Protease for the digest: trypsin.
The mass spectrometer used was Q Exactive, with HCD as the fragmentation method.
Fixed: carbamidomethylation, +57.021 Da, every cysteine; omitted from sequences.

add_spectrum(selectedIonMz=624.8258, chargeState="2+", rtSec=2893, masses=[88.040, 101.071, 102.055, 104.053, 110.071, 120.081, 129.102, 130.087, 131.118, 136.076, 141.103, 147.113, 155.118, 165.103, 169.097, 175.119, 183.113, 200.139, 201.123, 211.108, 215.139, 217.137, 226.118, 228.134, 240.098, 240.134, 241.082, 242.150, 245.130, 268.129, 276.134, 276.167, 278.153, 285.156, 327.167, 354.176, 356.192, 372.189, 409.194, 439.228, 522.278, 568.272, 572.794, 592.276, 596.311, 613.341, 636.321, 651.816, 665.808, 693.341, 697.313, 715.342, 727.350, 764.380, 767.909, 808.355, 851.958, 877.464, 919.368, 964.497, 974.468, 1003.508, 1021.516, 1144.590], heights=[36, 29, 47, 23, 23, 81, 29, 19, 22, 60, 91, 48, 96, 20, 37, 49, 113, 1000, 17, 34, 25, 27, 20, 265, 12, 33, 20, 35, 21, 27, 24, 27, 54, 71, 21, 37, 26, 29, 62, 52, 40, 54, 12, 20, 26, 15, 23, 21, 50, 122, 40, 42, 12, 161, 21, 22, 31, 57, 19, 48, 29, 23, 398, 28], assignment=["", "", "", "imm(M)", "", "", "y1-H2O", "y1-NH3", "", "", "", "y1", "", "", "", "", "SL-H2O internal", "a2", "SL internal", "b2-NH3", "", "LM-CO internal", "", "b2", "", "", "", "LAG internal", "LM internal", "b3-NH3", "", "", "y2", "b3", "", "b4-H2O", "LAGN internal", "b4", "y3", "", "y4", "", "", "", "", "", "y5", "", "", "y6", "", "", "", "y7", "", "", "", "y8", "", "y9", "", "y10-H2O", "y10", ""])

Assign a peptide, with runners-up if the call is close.
NIGSLAGNLMMK
Probability correct: 0.99